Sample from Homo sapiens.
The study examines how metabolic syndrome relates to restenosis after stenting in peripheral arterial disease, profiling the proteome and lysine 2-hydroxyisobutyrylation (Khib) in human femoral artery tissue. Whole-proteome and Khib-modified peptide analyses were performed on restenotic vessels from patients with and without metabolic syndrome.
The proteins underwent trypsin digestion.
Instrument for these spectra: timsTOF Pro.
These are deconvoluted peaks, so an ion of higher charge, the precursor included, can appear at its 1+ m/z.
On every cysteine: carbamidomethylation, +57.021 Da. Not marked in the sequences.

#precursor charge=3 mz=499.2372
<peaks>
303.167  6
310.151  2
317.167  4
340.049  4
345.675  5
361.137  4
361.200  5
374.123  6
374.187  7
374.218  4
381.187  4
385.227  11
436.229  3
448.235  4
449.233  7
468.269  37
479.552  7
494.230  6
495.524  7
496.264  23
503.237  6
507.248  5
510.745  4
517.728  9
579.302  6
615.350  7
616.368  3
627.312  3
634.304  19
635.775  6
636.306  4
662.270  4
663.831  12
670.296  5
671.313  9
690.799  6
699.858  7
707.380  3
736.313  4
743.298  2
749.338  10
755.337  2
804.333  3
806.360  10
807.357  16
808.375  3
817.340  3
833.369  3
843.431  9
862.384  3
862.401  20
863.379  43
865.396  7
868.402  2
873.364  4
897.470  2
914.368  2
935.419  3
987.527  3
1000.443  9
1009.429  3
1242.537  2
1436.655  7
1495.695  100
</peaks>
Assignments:
| m/z | ion |
|---|---|
| 317.167 | b6^2+ |
| 345.675 | b7^2+ |
| 361.200 | y2 |
| 374.187 | b8^2+ |
| 448.235 | y3 |
| 468.269 | a5 |
| 496.264 | b5 |
| 634.304 | y4 |
| 670.296 | y12^2+ |
| 749.338 | y5 |
| 806.360 | y6 |
| 862.384 | b9 |
| 863.379 | y7 |
| 1000.443 | y8 |
| 1242.537 | y11 |
| 1495.695 | parent |
Assignment: RPGGQHGGDWSWR, 0.99
Chemical formula: C65H90N24O18 | Monoisotopic mass: 1494.6865 Da | Cleavages seen: 9 of 12 | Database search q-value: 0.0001 | Species: Homo sapiens | Neutral mass: 1494.690 Da | Order not shown by the fragments: G3-Q5, W12-R13